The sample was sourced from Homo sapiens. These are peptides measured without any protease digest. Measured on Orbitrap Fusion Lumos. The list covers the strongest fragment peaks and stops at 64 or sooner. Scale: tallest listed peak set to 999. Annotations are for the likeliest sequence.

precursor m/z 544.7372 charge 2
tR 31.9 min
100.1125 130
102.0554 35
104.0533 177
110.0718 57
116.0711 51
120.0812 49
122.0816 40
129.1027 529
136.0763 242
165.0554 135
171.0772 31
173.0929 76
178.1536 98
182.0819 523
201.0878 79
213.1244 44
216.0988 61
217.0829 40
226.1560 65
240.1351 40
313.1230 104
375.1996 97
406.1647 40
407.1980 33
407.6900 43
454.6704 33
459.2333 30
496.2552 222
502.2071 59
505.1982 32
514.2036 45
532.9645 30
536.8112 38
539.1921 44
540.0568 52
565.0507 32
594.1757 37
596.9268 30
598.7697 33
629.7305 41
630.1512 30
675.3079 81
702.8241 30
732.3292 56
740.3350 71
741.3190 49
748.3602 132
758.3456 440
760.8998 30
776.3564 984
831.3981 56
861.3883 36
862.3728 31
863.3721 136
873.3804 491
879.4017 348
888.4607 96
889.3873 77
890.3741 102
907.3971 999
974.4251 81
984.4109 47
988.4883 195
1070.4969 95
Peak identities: y1 +Y = 182.0819; y2 +M = 313.1230; y7 = 873.3804; y8 +T = 974.4251; b2 +NT = 216.0988; b4 +SR = 459.2333; b6 +ES = 675.3079; b7 +T = 776.3564; b8 +M = 907.3971; b7-H2O = 758.3456; b8-H2O = 889.3873; b8-NH3 = 890.3741; a7 = 748.3602; a8 = 879.4017; internal ES = 217.0829; imm. E = 102.0554; imm. M = 104.0533; imm. Y = 136.0763
Rank 1: NTSRESTMY
Reliability: 0.99
Modifications: none
Molecular formula: C43H69N13O18S
Calculated monoisotopic mass: 1087.4604 Da
Matched intensity: 60%
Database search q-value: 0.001
Species: Homo sapiens
Precursor neutral mass: 1087.460 Da
Residues the ladder does not order: S3-R4, E5-S6